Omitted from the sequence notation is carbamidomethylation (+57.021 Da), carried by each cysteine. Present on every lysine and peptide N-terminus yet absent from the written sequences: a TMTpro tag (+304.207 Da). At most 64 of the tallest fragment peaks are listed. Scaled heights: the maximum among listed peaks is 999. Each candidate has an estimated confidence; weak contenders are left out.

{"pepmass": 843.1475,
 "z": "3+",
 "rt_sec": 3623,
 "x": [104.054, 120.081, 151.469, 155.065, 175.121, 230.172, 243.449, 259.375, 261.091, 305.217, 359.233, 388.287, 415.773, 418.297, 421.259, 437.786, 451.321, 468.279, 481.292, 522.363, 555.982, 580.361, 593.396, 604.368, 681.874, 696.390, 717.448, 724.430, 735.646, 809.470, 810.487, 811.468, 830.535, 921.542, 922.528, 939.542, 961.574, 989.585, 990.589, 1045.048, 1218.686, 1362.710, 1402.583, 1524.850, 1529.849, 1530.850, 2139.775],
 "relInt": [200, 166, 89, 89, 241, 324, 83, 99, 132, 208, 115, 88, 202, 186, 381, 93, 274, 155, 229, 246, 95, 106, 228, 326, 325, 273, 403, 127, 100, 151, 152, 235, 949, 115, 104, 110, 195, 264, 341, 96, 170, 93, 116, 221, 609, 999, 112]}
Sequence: ALDLLMESNAIIQSMAAK (prob. 98%)
Mods: only the fixed ones; Mass error: +6.3 ppm; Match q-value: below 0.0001; Species: Mus musculus; Residues the ladder does not order: A1-D3, E7-A10, I11-Q13
What each peak is: 104.054 imm M, 305.217 tag ion, 451.321 y_1, 522.363 y_2, 593.396 y_3, 604.368 b_3, 717.448 b_4, 724.430 y_4, 811.468 y_5, 830.535 b_5, 961.574 b_6, 1362.710 b_10

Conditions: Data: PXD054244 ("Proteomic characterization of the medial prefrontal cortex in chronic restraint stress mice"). The sample was sourced from Mus musculus. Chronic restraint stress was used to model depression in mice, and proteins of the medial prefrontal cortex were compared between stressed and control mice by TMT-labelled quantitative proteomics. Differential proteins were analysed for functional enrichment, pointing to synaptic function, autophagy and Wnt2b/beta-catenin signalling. The protein sample was treated with trypsin for digestion. Acquisition instrument: Orbitrap Fusion Lumos.